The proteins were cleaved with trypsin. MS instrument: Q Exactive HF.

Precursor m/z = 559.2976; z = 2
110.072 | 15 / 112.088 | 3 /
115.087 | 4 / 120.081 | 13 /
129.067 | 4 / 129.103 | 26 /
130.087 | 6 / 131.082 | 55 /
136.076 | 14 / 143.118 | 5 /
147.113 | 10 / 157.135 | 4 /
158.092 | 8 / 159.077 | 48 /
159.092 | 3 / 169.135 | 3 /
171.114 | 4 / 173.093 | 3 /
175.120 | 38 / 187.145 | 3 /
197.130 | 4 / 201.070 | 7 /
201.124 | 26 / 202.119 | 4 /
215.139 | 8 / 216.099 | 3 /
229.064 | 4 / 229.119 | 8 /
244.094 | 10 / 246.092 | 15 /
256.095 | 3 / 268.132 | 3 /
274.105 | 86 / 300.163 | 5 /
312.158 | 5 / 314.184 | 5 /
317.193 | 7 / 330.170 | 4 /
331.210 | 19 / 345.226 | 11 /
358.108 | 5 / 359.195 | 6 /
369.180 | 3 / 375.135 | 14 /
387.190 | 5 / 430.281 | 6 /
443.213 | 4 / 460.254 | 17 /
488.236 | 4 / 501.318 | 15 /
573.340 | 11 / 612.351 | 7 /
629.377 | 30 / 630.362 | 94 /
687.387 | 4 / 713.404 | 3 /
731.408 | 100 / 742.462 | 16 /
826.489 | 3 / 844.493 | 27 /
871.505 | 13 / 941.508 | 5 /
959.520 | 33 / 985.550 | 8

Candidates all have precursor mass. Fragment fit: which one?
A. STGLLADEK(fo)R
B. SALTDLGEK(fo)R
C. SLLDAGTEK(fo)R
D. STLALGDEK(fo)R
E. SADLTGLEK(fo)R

E, sequence SADLTGLEK(fo)R. Matched b and y ions: 4 for A, 7 for B, 4 for C, 3 for D and 12 for E.

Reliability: 90%
Peak assignments: 175.120: y1; 331.210: y2; 460.254: y3; 573.340: y4; 630.362: y5; 731.408: y6; 844.493: y7; 959.520: y8; 159.077: b2; 274.105: b3; 387.190: b4; 488.236: b5; 158.092: y1-NH3; 314.184: y2-NH3; 612.351: y5-H2O; 713.404: y6-H2O; 826.489: y7-H2O; 941.508: y8-H2O; 256.095: b3-H2O; 369.180: b4-H2O; 131.082: a2; 359.195: a4; 143.118: int(GL-CO); 171.114: int(GL); 187.145: int(LT-CO); 197.130: int(LT-H2O); 201.124: int(DL-CO); 215.139: int(LT); 229.119: int(DL); 312.158: int(DLT-H2O); 330.170: int(DLT); 112.088: imm(R-NH3)